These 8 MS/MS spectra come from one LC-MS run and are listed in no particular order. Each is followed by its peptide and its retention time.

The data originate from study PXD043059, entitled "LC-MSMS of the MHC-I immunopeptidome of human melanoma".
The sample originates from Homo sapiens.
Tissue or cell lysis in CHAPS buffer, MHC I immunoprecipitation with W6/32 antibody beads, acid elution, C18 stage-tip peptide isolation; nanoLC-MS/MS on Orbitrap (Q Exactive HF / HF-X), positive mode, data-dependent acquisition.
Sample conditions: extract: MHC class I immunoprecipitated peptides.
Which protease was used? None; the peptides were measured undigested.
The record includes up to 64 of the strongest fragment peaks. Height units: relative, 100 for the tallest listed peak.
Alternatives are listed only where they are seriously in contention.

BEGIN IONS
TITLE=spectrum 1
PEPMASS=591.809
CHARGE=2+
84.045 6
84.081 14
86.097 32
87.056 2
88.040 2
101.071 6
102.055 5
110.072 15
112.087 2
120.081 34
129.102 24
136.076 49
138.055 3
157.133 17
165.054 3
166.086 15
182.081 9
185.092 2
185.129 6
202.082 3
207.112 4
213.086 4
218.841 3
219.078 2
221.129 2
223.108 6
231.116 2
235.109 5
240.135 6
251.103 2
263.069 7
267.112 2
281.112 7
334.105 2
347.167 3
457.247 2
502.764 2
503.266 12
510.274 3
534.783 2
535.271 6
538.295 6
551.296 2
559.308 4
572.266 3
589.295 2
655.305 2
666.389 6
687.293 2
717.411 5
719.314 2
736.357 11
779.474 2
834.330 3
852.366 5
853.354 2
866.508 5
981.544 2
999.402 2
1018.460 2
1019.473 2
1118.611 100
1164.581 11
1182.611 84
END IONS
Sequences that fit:
* NSDSLKSIRY (prob. 0.99)
Peak assignments: 84.081 -> K-NH3 immonium, 86.097 -> L/I immonium, 87.056 -> a(1), 88.040 -> D immonium, 112.087 -> R-NH3 immonium, 136.076 -> Y immonium, 182.081 -> y(1), 202.082 -> b(2), 534.783 -> y(9)(2+), 538.295 -> y(4), 666.389 -> y(5), 779.474 -> y(6), 866.508 -> y(7), 981.544 -> y(8), 1182.611 -> precursor
Elution time: 47.6 minutes

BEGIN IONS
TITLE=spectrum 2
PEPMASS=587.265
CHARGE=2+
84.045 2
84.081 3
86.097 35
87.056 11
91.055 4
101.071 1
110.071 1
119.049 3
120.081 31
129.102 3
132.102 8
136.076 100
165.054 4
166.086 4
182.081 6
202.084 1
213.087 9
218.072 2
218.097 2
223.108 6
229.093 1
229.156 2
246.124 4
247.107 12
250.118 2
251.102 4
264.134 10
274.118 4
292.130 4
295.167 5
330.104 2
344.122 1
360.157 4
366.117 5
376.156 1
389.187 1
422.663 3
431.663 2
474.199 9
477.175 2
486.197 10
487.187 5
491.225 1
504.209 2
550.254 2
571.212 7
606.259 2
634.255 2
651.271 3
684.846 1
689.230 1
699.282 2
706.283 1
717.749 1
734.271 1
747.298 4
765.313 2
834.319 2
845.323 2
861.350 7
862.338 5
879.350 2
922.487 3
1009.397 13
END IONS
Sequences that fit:
* QYPDFNNYL (prob. 0.99)
Peak assignments: 84.045 -> Q-NH3 immonium, 86.097 -> L/I immonium, 87.056 -> N immonium, 101.071 -> a(1), 120.081 -> F immonium, 132.102 -> y(1), 136.076 -> Y immonium, 213.087 -> internal PD, 229.093 -> internal NN, 264.134 -> a(2), 274.118 -> b(2)-H2O, 292.130 -> b(2), 295.167 -> y(2), 360.157 -> internal PDF, 389.187 -> b(3), 474.199 -> internal PDFN, 486.197 -> b(4)-H2O, 487.187 -> b(4)-NH3, 504.209 -> b(4), 634.255 -> b(5)-NH3, 651.271 -> b(5), 747.298 -> b(6)-H2O, 765.313 -> b(6), 861.350 -> b(7)-H2O, 862.338 -> b(7)-NH3, 879.350 -> b(7)
Elution time: 91.3 minutes

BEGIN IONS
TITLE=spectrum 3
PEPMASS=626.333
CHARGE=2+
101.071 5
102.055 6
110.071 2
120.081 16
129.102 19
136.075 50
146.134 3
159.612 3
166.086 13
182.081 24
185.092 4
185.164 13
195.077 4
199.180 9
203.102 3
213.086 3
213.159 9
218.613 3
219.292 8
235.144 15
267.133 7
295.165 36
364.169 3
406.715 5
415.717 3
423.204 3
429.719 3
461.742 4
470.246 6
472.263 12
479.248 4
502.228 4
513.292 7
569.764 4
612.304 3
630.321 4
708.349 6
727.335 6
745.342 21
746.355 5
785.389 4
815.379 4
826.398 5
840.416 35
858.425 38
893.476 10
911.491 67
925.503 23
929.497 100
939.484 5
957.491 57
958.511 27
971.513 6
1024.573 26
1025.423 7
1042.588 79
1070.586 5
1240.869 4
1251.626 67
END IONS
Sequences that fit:
* ETDRKDLVLY (prob. 0.99)
Peak assignments: 102.055 -> a(1), 136.075 -> Y immonium, 182.081 -> y(1), 203.102 -> a(2), 213.086 -> b(2)-H2O, 295.165 -> y(2), 364.169 -> b(6)-H2O(2+), 429.719 -> b(7)(2+), 470.246 -> b(8)-H2O(2+), 479.248 -> b(8)(2+), 502.228 -> b(4), 612.304 -> b(5)-H2O, 630.321 -> b(5), 727.335 -> b(6)-H2O, 745.342 -> b(6), 840.416 -> b(7)-H2O, 858.425 -> b(7), 929.497 -> a(8), 939.484 -> b(8)-H2O, 957.491 -> b(8), 1042.588 -> a(9), 1070.586 -> b(9)
Elution time: 58.5 minutes

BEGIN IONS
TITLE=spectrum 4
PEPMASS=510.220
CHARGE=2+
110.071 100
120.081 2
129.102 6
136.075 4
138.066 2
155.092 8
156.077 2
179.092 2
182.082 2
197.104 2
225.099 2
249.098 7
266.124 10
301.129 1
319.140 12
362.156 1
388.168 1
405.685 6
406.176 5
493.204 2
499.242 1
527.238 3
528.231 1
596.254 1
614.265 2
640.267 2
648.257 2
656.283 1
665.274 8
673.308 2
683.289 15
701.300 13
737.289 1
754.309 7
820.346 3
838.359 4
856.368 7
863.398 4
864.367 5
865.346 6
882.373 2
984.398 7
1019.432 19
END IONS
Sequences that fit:
* HQNFSSHY (prob. 0.99)
Peak assignments: 110.071 -> H immonium, 120.081 -> F immonium, 136.075 -> Y immonium, 182.082 -> y(1), 197.104 -> internal SH-CO, 225.099 -> internal SH, 249.098 -> b(2)-NH3, 266.124 -> b(2), 301.129 -> y(2)-H2O, 319.140 -> y(2), 362.156 -> b(3)-H2O, 388.168 -> y(3)-H2O, 406.176 -> y(3), 493.204 -> y(4), 499.242 -> a(4), 527.238 -> b(4), 596.254 -> b(5)-H2O, 614.265 -> b(5), 640.267 -> y(5), 673.308 -> a(6), 683.289 -> b(6)-H2O, 701.300 -> b(6), 737.289 -> y(6)-NH3, 754.309 -> y(6), 820.346 -> b(7)-H2O, 838.359 -> b(7), 864.367 -> y(7)-H2O, 865.346 -> y(7)-NH3, 882.373 -> y(7), 1019.432 -> precursor
Elution time: 28.5 minutes

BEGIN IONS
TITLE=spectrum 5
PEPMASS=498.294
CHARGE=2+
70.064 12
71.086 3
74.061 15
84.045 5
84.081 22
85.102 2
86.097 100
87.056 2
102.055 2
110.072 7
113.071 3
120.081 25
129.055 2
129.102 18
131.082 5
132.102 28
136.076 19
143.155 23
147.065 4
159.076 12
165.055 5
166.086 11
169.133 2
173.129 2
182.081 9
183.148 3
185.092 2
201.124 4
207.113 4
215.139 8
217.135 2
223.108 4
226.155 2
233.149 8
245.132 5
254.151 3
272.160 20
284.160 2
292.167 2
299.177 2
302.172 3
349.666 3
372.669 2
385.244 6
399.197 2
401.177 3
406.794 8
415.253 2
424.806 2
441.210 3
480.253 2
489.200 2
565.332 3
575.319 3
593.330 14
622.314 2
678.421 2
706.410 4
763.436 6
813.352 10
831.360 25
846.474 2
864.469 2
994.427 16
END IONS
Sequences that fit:
* KYTSILGTL (prob. 0.99)
Peak assignments: 74.061 -> T immonium, 84.081 -> K-NH3 immonium, 86.097 -> L/I immonium, 131.082 -> internal GT-CO, 132.102 -> y(1), 136.076 -> Y immonium, 159.076 -> internal GT, 173.129 -> internal SI-CO, 201.124 -> internal SI, 215.139 -> y(2)-H2O, 233.149 -> y(2), 272.160 -> y(3)-H2O, 284.160 -> internal TSI-H2O, 292.167 -> b(2), 302.172 -> internal TSI, 385.244 -> y(4)-H2O, 415.253 -> internal TSIL, 480.253 -> b(4), 565.332 -> a(5), 575.319 -> b(5)-H2O, 593.330 -> b(5), 678.421 -> a(6), 706.410 -> b(6), 763.436 -> b(7), 846.474 -> b(8)-H2O, 864.469 -> b(8)
Elution time: 83.6 minutes

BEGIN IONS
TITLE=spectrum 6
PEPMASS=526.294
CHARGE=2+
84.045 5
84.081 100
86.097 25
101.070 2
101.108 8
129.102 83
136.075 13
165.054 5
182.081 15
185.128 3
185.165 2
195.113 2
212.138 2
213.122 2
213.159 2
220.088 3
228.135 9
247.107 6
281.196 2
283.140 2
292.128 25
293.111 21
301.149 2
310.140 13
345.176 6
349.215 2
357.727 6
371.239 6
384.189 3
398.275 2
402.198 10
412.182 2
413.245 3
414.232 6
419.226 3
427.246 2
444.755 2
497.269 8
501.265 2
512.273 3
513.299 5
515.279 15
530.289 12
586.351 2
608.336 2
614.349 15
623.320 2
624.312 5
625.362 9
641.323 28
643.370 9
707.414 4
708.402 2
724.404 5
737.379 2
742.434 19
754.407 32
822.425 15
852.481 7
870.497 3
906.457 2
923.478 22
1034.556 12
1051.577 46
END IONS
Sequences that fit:
* KTDGKIVQY (prob. 0.99)
Peak assignments: 84.045 -> Q-NH3 immonium, 84.081 -> K-NH3 immonium, 86.097 -> L/I immonium, 101.070 -> Q immonium, 101.108 -> a(1), 136.075 -> Y immonium, 182.081 -> y(1), 212.138 -> b(2)-H2O, 213.122 -> b(2)-NH3, 292.128 -> y(2)-H2O, 293.111 -> y(2)-NH3, 301.149 -> internal DGK, 310.140 -> y(2), 345.176 -> b(3), 384.189 -> b(4)-H2O, 398.275 -> internal GKIV, 402.198 -> b(4), 414.232 -> internal DGKI, 427.246 -> b(8)-NH3(2+), 512.273 -> b(5)-H2O, 530.289 -> b(5), 625.362 -> b(6)-H2O, 643.370 -> b(6), 707.414 -> y(6), 742.434 -> b(7), 822.425 -> y(7), 852.481 -> b(8)-H2O, 870.497 -> b(8), 906.457 -> y(8)-NH3, 923.478 -> y(8), 1051.577 -> precursor
Elution time: 37.0 minutes

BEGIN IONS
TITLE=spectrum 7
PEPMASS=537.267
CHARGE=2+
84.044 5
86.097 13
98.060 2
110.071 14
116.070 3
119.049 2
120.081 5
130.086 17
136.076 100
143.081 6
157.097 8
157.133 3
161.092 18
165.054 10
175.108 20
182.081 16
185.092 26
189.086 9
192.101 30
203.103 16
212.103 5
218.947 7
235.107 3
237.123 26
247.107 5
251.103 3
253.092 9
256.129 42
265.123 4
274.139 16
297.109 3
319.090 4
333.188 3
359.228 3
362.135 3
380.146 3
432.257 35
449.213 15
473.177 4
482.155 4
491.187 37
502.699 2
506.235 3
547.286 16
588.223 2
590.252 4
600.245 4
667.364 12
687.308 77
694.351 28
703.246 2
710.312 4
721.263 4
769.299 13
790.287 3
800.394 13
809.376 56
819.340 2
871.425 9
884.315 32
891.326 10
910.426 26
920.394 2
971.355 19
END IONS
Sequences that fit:
* TTAIPVHDGY (prob. 0.99)
Peak assignments: 86.097 -> L/I immonium, 110.071 -> H immonium, 136.076 -> Y immonium, 175.108 -> a(2), 182.081 -> y(1), 185.092 -> b(2)-H2O, 203.103 -> b(2), 253.092 -> internal HD, 256.129 -> b(3)-H2O, 274.139 -> b(3), 449.213 -> internal PVHD, 473.177 -> y(4)-H2O, 491.187 -> y(4), 506.235 -> internal PVHDG, 590.252 -> y(5), 687.308 -> y(6), 800.394 -> y(7), 871.425 -> y(8)
Elution time: 53.8 minutes

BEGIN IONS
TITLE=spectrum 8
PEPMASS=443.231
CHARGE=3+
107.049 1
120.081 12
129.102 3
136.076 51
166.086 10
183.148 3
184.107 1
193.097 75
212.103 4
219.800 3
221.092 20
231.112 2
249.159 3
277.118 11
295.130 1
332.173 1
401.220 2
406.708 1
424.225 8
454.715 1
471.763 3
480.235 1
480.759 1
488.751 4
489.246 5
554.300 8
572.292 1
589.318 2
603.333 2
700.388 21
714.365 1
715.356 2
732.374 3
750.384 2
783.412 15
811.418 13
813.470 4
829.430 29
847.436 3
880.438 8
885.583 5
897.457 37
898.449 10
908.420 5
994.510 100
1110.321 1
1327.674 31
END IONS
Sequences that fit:
* GYLPNGRFKEF (prob. 0.99)
Peak assignments: 120.081 -> F immonium, 136.076 -> Y immonium, 166.086 -> y(1), 184.107 -> internal PN-CO, 193.097 -> a(2), 212.103 -> internal PN, 221.092 -> b(2), 277.118 -> y(2)-H2O, 295.130 -> y(2), 332.173 -> y(8)(3+), 424.225 -> y(10)(3+), 488.751 -> y(8)-H2O(2+), 489.246 -> y(8)-NH3(2+), 554.300 -> y(9)(2+), 572.292 -> internal PNGRF, 700.388 -> internal PNGRFK, 783.412 -> y(6), 880.438 -> y(7)-NH3, 897.457 -> y(7), 994.510 -> y(8), 1327.674 -> precursor
Elution time: 66.7 minutes